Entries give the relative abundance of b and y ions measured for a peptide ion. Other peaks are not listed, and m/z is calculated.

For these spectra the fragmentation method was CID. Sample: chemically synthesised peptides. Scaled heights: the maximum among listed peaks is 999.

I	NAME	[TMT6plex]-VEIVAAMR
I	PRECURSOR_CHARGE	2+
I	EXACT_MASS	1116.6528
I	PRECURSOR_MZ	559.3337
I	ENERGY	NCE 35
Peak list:
175.1190,240 "y1"
306.1594,40 "y2"
329.2386,280 "b1"
330.6967,53 "y6²⁺"
377.1966,80 "y3"
448.2337,107 "y4"
458.2812,599 "b2"
547.3021,186 "y5"
571.3653,213 "b3"
660.3862,613 "y6"
670.4337,466 "b4"
741.4708,586 "b5"
789.4287,613 "y7"
812.5079,999 "b6"
943.5484,413 "b7"
$$$$

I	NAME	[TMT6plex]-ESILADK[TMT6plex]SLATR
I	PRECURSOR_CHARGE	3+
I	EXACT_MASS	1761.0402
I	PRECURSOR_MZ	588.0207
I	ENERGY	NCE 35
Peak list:
175.1190,30 "y1"
230.6475,70 "y4²⁺"
276.1666,10 "y2"
347.2037,20 "y3"
359.2128,60 "b1"
446.2448,40 "b2"
452.7925,999 "y6²⁺"
460.2878,20 "y4"
510.3060,50 "y7²⁺"
545.8245,50 "y8²⁺"
547.3198,30 "y5"
559.3289,100 "b3"
602.3666,60 "y9²⁺"
608.3711,90 "b7²⁺"
651.8871,170 "b8²⁺"
658.9086,50 "y10²⁺"
672.4130,70 "b4"
702.4246,120 "y11²⁺"
708.4291,190 "b9²⁺"
743.4501,230 "b5"
794.4716,230 "b11²⁺"
858.4770,380 "b6"
904.5778,20 "y6"
1019.6047,10 "y7"
1090.6418,10 "y8"
$$$$

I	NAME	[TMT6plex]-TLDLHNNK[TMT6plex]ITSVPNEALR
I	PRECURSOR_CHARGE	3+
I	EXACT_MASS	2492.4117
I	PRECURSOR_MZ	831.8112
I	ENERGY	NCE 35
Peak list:
331.2179,19 "b1"
359.2401,38 "y3"
444.3019,19 "b2"
550.3090,170 "y10²⁺"
559.3289,264 "b3"
672.4130,57 "b4"
697.9114,132 "b8²⁺"
699.3784,170 "y6"
728.9379,19 "y11²⁺"
754.4535,94 "b9²⁺"
785.9594,94 "y12²⁺"
798.4468,94 "y7"
804.9773,113 "b10²⁺"
809.4719,999 "b5"
842.9808,57 "y13²⁺"
848.4933,57 "b11²⁺"
885.4789,75 "y8"
898.0275,57 "b12²⁺"
911.5103,75 "y14²⁺"
923.5148,38 "b6"
968.0523,377 "y15²⁺"
986.5266,170 "y9"
1003.5754,19 "b14²⁺"
1025.5658,57 "y16²⁺"
1037.5577,19 "b7"
1068.0967,75 "b15²⁺"
1082.1078,75 "y17²⁺"
1099.6106,75 "y10"
1103.6152,38 "b16²⁺"
1160.1572,132 "b17²⁺"
1507.8997,38 "b9"
$$$$

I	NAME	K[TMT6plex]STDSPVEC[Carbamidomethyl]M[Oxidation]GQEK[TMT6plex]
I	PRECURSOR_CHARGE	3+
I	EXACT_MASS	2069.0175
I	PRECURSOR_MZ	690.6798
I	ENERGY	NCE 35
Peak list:
317.1921,10 "y3²⁺"
331.1895,20 "b4²⁺"
345.7028,10 "y4²⁺"
374.7056,10 "b5²⁺"
376.2757,789 "y1"
419.2205,140 "y5²⁺"
423.2319,90 "b6²⁺"
445.2972,50 "b2"
472.7661,170 "b7²⁺"
499.2358,569 "y6²⁺"
505.3183,849 "y2"
537.2875,360 "b8²⁺"
546.3448,120 "b3"
563.7571,370 "y7²⁺"
613.2914,60 "y8²⁺"
617.3028,290 "b9²⁺"
633.3769,290 "y3"
661.3718,859 "b4"
705.3337,190 "y10²⁺"
719.3312,200 "b11²⁺"
748.4039,539 "b5"
762.8472,20 "y11²⁺"
783.3605,699 "b12²⁺"
813.3710,20 "y12²⁺"
837.4338,230 "y5"
847.8818,999 "b13²⁺"
856.8871,40 "y13²⁺"
944.5250,509 "b7"
997.4644,280 "y6"
1073.5676,300 "b8"
1126.5070,160 "y7"
1225.5754,40 "y8"
1233.5983,50 "b9"
$$$$

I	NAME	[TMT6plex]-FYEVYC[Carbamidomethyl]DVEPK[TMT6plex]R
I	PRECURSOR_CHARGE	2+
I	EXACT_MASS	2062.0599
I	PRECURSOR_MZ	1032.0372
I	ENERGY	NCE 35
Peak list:
377.2386,100 "b1"
532.3768,30 "y2"
540.3019,90 "b2"
629.4296,739 "y3"
648.3344,20 "y8²⁺"
669.3445,460 "b3"
697.8686,110 "y9²⁺"
758.4722,150 "y4"
768.4130,330 "b4"
843.9216,50 "y11²⁺"
857.5406,989 "y5"
931.4763,270 "b5"
944.9814,150 "b11²⁺"
972.5676,110 "y6"
1091.5070,70 "b6"
1132.5983,210 "y7"
1206.5339,999 "b7"
1295.6615,380 "y8"
1305.6023,160 "b8"
1394.7300,240 "y9"
1434.6449,699 "b9"
1523.7726,110 "y10"
1531.6976,10 "b10"
1686.8358,280 "y11"
1888.9556,100 "b11"
$$$$

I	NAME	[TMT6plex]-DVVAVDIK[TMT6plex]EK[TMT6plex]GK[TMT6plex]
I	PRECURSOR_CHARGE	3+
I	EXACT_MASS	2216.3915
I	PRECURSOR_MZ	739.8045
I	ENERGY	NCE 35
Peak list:
345.1971,130 "b1"
376.2757,40 "y1"
395.7812,40 "y3²⁺"
433.2972,50 "y2"
444.2656,110 "b2"
460.3025,20 "y4²⁺"
543.3340,120 "b3"
614.3711,120 "b4"
638.9315,110 "y5²⁺"
649.9078,70 "b8²⁺"
695.4734,999 "y6²⁺"
713.4395,70 "b5"
714.4291,90 "b9²⁺"
752.9869,80 "y7²⁺"
790.5551,80 "y3"
802.5211,80 "y8²⁺"
828.4664,519 "b6"
838.0397,190 "y9²⁺"
887.5739,240 "y10²⁺"
893.0581,70 "b10²⁺"
919.5977,40 "y4"
921.5688,40 "b11²⁺"
937.1081,190 "y11²⁺"
941.5505,20 "b7"
1276.8556,10 "y5"
1427.8510,20 "b9"
$$$$

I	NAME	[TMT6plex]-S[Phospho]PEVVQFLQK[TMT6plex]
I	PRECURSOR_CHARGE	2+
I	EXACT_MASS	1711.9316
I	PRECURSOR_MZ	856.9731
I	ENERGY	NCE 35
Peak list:
376.2757,130 "y1"
397.1686,400 "b1"
504.3343,80 "y2"
617.4184,110 "y3"
623.2639,100 "b3"
658.8924,30 "y9²⁺"
722.3323,200 "b4"
764.4868,120 "y4"
821.4008,170 "b5"
892.5453,220 "y5"
949.4594,80 "b6"
991.6138,320 "y6"
1090.6823,180 "y7"
1096.5277,50 "b7"
1209.6118,50 "b8"
1219.7247,20 "y8"
1316.7776,999 "y9"
1337.6704,60 "b9"
$$$$

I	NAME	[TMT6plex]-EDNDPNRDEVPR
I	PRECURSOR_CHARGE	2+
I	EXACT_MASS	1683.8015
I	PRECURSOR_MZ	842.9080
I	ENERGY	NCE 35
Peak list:
272.1717,30 "y2"
359.2128,30 "b1"
371.2401,70 "y3"
474.2397,120 "b2"
491.7569,90 "y8²⁺"
500.2827,220 "y4"
588.2827,30 "b3"
606.2918,160 "y10²⁺"
615.3097,40 "y5"
657.7916,10 "b9²⁺"
663.8053,50 "y11²⁺"
703.3096,999 "b4"
707.3258,10 "b10²⁺"
755.8522,10 "b11²⁺"
771.4108,20 "y6"
800.3624,10 "b5"
982.5065,719 "y8"
1070.5065,20 "b7"
1185.5333,270 "b8"
1211.5763,90 "y10"
1314.5759,50 "b9"
1326.6033,20 "y11"
1413.6444,40 "b10"
$$$$

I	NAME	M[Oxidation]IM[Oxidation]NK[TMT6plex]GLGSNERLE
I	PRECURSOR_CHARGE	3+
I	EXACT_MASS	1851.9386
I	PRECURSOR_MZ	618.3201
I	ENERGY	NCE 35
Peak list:
408.1621,20 "b3"
417.2456,10 "y3"
440.2351,60 "b5²⁺"
468.7458,20 "b6²⁺"
525.2879,40 "b7²⁺"
553.7986,20 "b8²⁺"
597.3146,999 "b9²⁺"
666.3777,30 "y10²⁺"
723.3991,30 "y11²⁺"
747.3632,10 "y6"
796.9080,60 "b12²⁺"
804.3846,90 "y7"
853.4500,10 "b13²⁺"
974.4902,40 "y9"
$$$$